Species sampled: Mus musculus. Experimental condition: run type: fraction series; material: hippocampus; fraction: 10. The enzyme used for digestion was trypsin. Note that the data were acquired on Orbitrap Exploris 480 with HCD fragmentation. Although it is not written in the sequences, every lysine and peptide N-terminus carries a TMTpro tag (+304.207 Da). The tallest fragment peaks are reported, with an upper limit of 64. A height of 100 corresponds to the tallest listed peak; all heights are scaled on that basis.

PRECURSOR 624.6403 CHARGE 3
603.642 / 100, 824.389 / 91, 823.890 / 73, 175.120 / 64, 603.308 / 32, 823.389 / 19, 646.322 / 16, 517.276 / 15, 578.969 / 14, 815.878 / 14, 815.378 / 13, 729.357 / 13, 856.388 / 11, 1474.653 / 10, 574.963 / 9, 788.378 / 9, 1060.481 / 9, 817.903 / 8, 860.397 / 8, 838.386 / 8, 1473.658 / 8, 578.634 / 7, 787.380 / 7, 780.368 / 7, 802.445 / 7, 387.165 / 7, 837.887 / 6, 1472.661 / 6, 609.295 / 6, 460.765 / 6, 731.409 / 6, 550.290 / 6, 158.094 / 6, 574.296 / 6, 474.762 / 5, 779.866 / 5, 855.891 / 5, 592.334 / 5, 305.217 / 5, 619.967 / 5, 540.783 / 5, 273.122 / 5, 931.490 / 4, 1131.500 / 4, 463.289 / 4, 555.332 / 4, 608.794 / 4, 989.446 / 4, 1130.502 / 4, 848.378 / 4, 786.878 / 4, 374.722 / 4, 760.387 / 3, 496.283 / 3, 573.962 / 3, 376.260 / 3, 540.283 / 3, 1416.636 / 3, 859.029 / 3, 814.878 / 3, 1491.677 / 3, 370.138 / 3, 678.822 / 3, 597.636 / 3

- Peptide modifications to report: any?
  Yes. Modification list: oxidation on M8.

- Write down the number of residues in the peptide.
  13 residues in total.

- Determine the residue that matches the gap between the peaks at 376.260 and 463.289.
  The residue matching the gap of 87.029 is serine (S), residue mass 87.032.

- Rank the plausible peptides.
  ASERAEMM(+15.99)ELNDR (prob. 90%); else ASERAEM(+15.99)MELNDR (prob. 5%)
These differ only in where the modification sits.

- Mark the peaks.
  y(1)-NH3 (158.094) | y(1) (175.120) | y(2)-NH3 (273.122) | tag ion (305.217) | b(4)++ (374.722) | b(1) (376.260) | y(3)-NH3 (387.165) | b(2) (463.289) | b(6)++ (474.762) | y(4) (517.276) | b(7)++ (540.283) | b(3) (592.334) | precursor-CH4SO+++ (603.308) | y(5) (646.322) | y(6)-CH4SO (729.357) | b(4)-NH3 (731.409) | b(5)-NH3 (802.445) | y(7)-CH4SO (860.397) | b(6)-NH3 (931.490) | y(8)-CH4SO (989.446) | y(9)-CH4SO (1060.481)

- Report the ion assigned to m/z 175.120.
  The identity of the m/z 175.120 peak is y(1): the last residue (R), charge 1+.